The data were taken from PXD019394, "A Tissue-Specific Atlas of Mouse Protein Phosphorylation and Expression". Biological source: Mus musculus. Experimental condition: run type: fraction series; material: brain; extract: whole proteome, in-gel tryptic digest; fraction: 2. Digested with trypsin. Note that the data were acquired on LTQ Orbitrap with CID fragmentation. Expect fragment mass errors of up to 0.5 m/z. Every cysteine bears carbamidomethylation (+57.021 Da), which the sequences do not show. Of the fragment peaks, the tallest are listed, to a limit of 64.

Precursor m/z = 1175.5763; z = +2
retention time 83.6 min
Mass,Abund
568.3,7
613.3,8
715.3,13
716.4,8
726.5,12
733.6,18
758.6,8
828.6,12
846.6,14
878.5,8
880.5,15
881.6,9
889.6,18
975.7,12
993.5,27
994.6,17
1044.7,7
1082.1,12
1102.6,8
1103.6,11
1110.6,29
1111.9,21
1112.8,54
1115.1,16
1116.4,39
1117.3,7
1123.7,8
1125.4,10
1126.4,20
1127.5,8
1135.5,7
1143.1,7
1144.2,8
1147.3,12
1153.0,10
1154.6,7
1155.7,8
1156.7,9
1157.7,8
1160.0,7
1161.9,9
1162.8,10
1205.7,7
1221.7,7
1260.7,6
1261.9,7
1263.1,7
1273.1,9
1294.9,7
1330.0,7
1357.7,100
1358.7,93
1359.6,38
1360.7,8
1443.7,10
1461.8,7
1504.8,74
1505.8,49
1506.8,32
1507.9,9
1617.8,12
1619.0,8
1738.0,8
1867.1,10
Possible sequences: {"ELIDDFIFPASNVYLQYM[+15.9949]R": 0.99}
Share of listed intensity explained: 50%
Bonds covered: 9 of 18
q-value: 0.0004
Measured neutral mass: 2349.138 Da
Order not fixed by the main ion series: E1-F6, N12-V13, Q16-R19
Assignments: b5-H2O 568.3, y4 613.3, b6-H2O 715.3, y5 726.5, b6 733.6, b7-H2O 828.6, b7 846.6, y6 889.6, b8-H2O 975.7, b8 993.5, b8 isotope 994.6, y8 1102.6, b10 1161.9, y10 1260.7, y11 1357.7, y11 isotope 1358.7, b13-H2O 1443.7, b13 1461.8, y12 1504.8, y12 isotope 1505.8, y13 1617.8, y13 isotope 1619.0, b15 1738.0